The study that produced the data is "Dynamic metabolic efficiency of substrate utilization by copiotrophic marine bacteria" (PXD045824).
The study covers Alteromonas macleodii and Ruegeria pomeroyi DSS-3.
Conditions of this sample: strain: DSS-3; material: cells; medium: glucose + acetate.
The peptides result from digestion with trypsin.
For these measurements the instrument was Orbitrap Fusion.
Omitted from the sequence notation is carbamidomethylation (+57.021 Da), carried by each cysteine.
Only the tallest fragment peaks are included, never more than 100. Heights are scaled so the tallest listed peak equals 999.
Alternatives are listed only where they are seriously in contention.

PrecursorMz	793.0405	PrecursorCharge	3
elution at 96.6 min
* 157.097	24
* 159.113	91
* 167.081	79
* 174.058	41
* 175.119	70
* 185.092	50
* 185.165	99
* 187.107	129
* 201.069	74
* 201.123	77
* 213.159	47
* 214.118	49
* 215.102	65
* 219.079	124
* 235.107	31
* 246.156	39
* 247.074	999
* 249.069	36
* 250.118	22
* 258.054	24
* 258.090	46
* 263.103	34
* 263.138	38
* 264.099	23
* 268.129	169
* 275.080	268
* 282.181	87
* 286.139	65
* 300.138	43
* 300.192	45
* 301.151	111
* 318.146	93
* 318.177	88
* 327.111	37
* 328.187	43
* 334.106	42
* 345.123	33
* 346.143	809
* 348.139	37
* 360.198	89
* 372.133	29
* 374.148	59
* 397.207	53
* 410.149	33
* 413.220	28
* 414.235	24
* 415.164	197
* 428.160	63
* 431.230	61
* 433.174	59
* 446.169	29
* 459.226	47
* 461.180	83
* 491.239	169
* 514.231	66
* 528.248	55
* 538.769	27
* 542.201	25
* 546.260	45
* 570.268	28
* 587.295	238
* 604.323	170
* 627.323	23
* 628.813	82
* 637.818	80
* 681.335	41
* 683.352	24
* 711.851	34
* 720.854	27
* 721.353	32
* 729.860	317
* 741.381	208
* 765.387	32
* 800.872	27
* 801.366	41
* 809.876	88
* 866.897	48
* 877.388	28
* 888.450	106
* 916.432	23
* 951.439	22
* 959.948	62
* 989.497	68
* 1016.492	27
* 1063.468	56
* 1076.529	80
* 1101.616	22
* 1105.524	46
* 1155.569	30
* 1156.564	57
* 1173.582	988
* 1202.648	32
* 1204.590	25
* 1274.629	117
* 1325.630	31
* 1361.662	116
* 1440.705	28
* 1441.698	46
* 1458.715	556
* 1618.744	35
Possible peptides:
#1 MDVISVNCPSTPSTFHLMNAR: almost certain, 99%
Chemical formula: C100H161N29O32S3; Theoretical neutral mass: 2376.1025 Da; Error: -1.2 ppm; Explained intensity: 86%; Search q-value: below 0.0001; Taxon: Ruegeria pomeroyi; Neutral mass: 2376.100 Da; Residues the ladder does not order: M1-D2
Marked peaks: 175.119 y1, 246.156 y2, 360.198 y3, 491.239 y4, 604.323 y5, 741.381 y6, 888.450 y7, 989.497 y8, 1076.529 y9, 538.769 y9++, 1173.582 y10, 587.295 y10++, 1274.629 y11, 637.818 y11++, 1361.662 y12, 681.335 y12++, 1458.715 y13, 729.860 y13++, 1618.744 y14, 809.876 y14++, 866.897 y15++, 916.432 y16++, 959.948 y17++, 1016.492 y18++, 247.074 b2, 346.143 b3, 459.226 b4, 546.260 b5, 1155.569 y10-H2O, 1156.564 y10-NH3, 628.813 y11-H2O++, 1440.705 y13-H2O, 1441.698 y13-NH3, 720.854 y13-H2O++, 721.353 y13-NH3++, 800.872 y14-H2O++, 801.366 y14-NH3++, 951.439 y17-NH3++, 528.248 b5-H2O, 219.079 a2, 318.146 a3, 431.230 a4, 157.097 internal-PS-CO, 159.113 internal-SV-CO, 167.081 internal-PS-H2O, 185.092 internal-PS, 185.165 internal-VI-CO, 187.107 internal-SV, 201.123 internal-IS, 213.159 internal-VI, 214.118 internal-VN, 215.102 internal-DV, 258.090 internal-CP, 268.129 internal-PST-H2O, 275.080 internal-NC, 282.181 internal-VIS-H2O, 286.139 internal-PST, 300.192 internal-VIS, 301.151 internal-SVN, 327.111 internal-CPS-H2O, 328.187 internal-DVI, 345.123 internal-CPS, 372.133 internal-NCP, 374.148 internal-VNC, 414.235 internal-ISVN, 446.169 internal-CPST, 461.180 internal-SVNC, 570.268 internal-PSTFH, 683.352 internal-PSTFHL